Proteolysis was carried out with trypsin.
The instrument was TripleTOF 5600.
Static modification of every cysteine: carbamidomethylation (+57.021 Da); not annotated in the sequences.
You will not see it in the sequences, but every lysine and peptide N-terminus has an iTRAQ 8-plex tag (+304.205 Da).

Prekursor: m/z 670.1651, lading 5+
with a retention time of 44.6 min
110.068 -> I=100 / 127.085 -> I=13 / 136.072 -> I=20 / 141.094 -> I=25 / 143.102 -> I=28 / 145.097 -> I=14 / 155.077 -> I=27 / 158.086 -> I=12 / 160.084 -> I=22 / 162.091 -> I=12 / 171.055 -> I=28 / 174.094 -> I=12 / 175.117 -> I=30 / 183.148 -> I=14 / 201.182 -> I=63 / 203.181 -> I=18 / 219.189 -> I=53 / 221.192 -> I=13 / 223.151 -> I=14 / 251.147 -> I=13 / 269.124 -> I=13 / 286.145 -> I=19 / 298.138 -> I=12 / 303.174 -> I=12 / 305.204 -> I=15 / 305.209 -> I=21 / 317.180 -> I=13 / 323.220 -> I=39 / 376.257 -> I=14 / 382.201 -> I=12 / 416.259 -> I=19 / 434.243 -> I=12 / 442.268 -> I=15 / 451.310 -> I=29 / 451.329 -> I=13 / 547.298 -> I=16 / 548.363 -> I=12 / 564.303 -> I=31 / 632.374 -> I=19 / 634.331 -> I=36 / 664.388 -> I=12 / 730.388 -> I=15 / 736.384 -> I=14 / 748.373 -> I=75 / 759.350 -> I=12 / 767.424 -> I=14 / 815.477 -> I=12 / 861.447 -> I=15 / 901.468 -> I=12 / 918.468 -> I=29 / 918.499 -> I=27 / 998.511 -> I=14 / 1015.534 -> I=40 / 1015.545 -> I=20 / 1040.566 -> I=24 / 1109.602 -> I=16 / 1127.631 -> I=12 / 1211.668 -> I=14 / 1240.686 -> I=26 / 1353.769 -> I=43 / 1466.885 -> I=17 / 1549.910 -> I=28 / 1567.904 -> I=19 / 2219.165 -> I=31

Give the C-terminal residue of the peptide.
R, that is, arginine.

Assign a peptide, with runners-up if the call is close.
1) HLDRVDSILLTHIGDDNLPGINSMLQR: strong

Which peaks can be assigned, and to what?
imm. H = 110.07, y1 = 175.12, int HI = 251.15, y2-17 = 286.15, y2 = 303.17, tag ion = 305.21, y3 = 416.26, b1 = 442.27, y4 = 547.30, b7^2 = 564.30, y5 = 634.33, y6 = 748.37, y7 = 861.45, y8-17 = 901.47, y8 = 918.47, y9-17 = 998.51, y9 = 1015.53, b25^3 = 1015.55, b6 = 1040.57, b7-18 = 1109.60, b8 = 1240.69, b9 = 1353.77, b10 = 1466.89, b11-18 = 1549.91, b11 = 1567.90, b17 = 2219.17

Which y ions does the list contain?
y1, y2, y3, y4, y5, y6, y7, y8 and y9.

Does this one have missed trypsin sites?
Number missed: 1, directly after R4.

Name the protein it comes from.
Microtubule-associated protein 1B (Map1b, P14873), residues 300 to 326.

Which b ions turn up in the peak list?
b1, b6, b7, b8, b9, b10, b11, b17 and b25.